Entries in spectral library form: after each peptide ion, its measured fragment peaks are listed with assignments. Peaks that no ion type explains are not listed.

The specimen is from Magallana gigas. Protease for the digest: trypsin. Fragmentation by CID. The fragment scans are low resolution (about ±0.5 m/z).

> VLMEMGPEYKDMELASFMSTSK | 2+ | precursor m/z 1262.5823
mass=422.28, height=0.19 <y4>
mass=553.33, height=0.33 <y5>
mass=661.50, height=0.15 <b6>
mass=700.38, height=0.30 <y6>
mass=787.40, height=0.72 <y7>
mass=788.37, height=0.29 <y7 M+1>
mass=819.61, height=0.14 <y14++>
mass=858.41, height=0.59 <y8>
mass=859.59, height=0.19 <y8 M+1>
mass=887.37, height=0.16 <b8>
mass=932.67, height=0.34 <y16++>
mass=961.27, height=0.61 <y17++>
mass=971.54, height=0.54 <y9>
mass=972.49, height=0.15 <y9 M+1>
mass=1026.51, height=0.82 <y18++>
mass=1050.42, height=0.39 <b9>
mass=1051.41, height=0.14 <b9 M+1>
mass=1091.33, height=0.64 <y19++>
mass=1100.50, height=0.27 <y10>
mass=1101.67, height=0.11 <y10 M+1>
mass=1156.55, height=0.66 <y20++>
mass=1231.53, height=0.99 <y11>
mass=1232.53, height=0.46 <y11 M+1>
mass=1293.56, height=0.60 <b11>
mass=1294.48, height=0.30 <b11 M+1>
mass=1328.62, height=0.12 <y12-H2O>
mass=1346.52, height=1.00 <y12>
mass=1347.57, height=0.48 <y12 M+1>
mass=1424.55, height=0.18 <b12>
mass=1425.45, height=0.11 <b12 M+1>
mass=1474.64, height=0.70 <y13>
mass=1475.62, height=0.44 <y13 M+1>
mass=1553.54, height=0.40 <b13>
mass=1554.51, height=0.34 <b13 M+1>
mass=1619.64, height=0.11 <y14-H2O>
mass=1637.64, height=0.84 <y14>
mass=1638.74, height=0.57 <y14 M+1>
mass=1666.63, height=0.32 <b14>
mass=1667.64, height=0.16 <b14 M+1>
mass=1737.62, height=0.49 <b15>
mass=1738.63, height=0.29 <b15 M+1>
mass=1824.65, height=0.17 <b16>
mass=1825.68, height=0.19 <b16 M+1>
mass=1845.72, height=0.10 <y16-H2O>
mass=1863.71, height=0.84 <y16>
mass=1864.80, height=0.64 <y16 M+1>
mass=1920.76, height=0.90 <y17>
mass=1921.76, height=0.63 <y17 M+1>
mass=1971.79, height=0.25 <b17>
mass=1972.82, height=0.17 <b17 M+1>
Probability correct: 0.99

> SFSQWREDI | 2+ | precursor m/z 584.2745
mass=207.12, height=0.18 <a2>
mass=235.10, height=0.14 <b2>
mass=247.15, height=0.05 <y2>
mass=322.21, height=0.04 <b3>
mass=358.24, height=0.03 <y3-H2O>
mass=376.21, height=0.03 <y3>
mass=432.32, height=0.06 <b4-H2O>
mass=458.32, height=0.22 <y7-H2O++>
mass=467.31, height=0.17 <y7++>
mass=518.84, height=0.38 <b8++>
mass=532.35, height=0.24 <y4>
mass=575.42, height=1.00 <parent-H2O++>
mass=618.25, height=0.05 <b5-H2O>
mass=636.22, height=0.10 <b5>
mass=718.39, height=0.43 <y5>
mass=719.44, height=0.03 <y5 M+1>
mass=792.43, height=0.17 <b6>
mass=846.50, height=0.16 <y6>
mass=915.55, height=0.05 <y7-H2O>
mass=921.45, height=0.16 <b7>
mass=922.60, height=0.02 <b7 M+1>
mass=933.46, height=0.77 <y7>
mass=934.62, height=0.05 <y7 M+1>
mass=1018.53, height=0.03 <b8-H2O>
mass=1036.51, height=0.12 <b8>
Probability correct: 0.99

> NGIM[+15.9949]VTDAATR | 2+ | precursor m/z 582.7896
mass=175.16, height=0.18 <y1>
mass=268.12, height=0.05 <b3-NH3>
mass=276.27, height=0.10 <y2>
mass=285.18, height=0.29 <b3>
mass=415.25, height=0.08 <b4-NH3>
mass=418.36, height=0.11 <y4>
mass=432.14, height=0.18 <b4>
mass=433.25, height=0.05 <b4 M+1>
mass=497.38, height=0.20 <y9++>
mass=514.32, height=0.14 <b5-NH3>
mass=531.33, height=0.14 <b5>
mass=533.47, height=0.17 <y5>
mass=574.00, height=0.90 <parent-H2O++>
mass=615.36, height=0.04 <b6-NH3>
mass=634.38, height=0.52 <y6>
mass=635.40, height=0.05 <y6 M+1>
mass=733.44, height=0.43 <y7>
mass=734.56, height=0.04 <y7 M+1>
mass=747.30, height=0.04 <b7>
mass=818.40, height=0.06 <b8>
mass=880.41, height=1.00 <y8>
mass=881.51, height=0.12 <y8 M+1>
Probability correct: 0.99

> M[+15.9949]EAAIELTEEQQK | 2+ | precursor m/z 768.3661
mass=348.14, height=0.23 <b3>
mass=403.25, height=0.09 <y3>
mass=419.21, height=0.24 <b4>
mass=514.16, height=0.06 <b5-H2O>
mass=515.25, height=0.08 <y4-NH3 or b5-NH3>
mass=532.35, height=0.52 <y4 or b5>
mass=643.33, height=0.11 <b6-H2O or y5-H2O>
mass=661.32, height=0.61 <y5 or b6>
mass=759.44, height=0.87 <parent-H2O++>
mass=875.46, height=0.54 <y7>
mass=876.59, height=0.08 <y7 M+1>
mass=986.42, height=0.18 <b9-H2O>
mass=987.59, height=0.08 <b9-H2O M+1>
mass=1004.48, height=1.00 <y8>
mass=1005.42, height=0.23 <y8 M+1>
mass=1117.54, height=0.51 <y9>
mass=1118.64, height=0.10 <y9 M+1>
mass=1188.48, height=0.32 <y10>
mass=1189.63, height=0.08 <y10 M+1>
mass=1259.54, height=0.16 <y11>
mass=1389.54, height=0.12 <b12>
mass=1390.64, height=0.09 <b12 M+1>
Probability correct: 0.99

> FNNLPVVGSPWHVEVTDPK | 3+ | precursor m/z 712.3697
mass=244.22, height=0.10 <y2>
mass=262.18, height=0.07 <b2>
mass=376.22, height=0.06 <b3>
mass=461.28, height=0.07 <a4>
mass=472.25, height=0.04 <b4-NH3>
mass=489.26, height=0.20 <b4>
mass=490.33, height=0.04 <b4 M+1>
mass=647.77, height=0.03 <y11++>
mass=676.58, height=0.18 <y12++>
mass=688.46, height=0.02 <y6>
mass=767.43, height=0.03 <b7-NH3>
mass=784.49, height=0.03 <b7>
mass=785.66, height=0.02 <b7 M+1>
mass=824.05, height=1.00 <y15++>
mass=838.65, height=0.02 <b15++>
mass=937.77, height=0.36 <y17++>
mass=946.50, height=0.24 <b17++>
mass=1207.60, height=0.02 <y10>
Probability correct: 0.99

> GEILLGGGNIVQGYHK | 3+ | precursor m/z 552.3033
mass=300.10, height=0.05 <b3>
mass=413.18, height=0.07 <b4>
mass=414.14, height=0.01 <b4 M+1>
mass=490.50, height=0.09 <y14+++>
mass=526.25, height=0.27 <b5>
mass=527.27, height=0.05 <b5 M+1>
mass=537.01, height=0.15 <y10++>
mass=565.54, height=1.00 <y11++>
mass=583.28, height=0.04 <b6>
mass=584.36, height=0.01 <b6 M+1>
mass=622.08, height=0.47 <y12++>
mass=678.65, height=0.34 <y13++>
mass=735.15, height=0.25 <y14++>
Probability correct: 0.99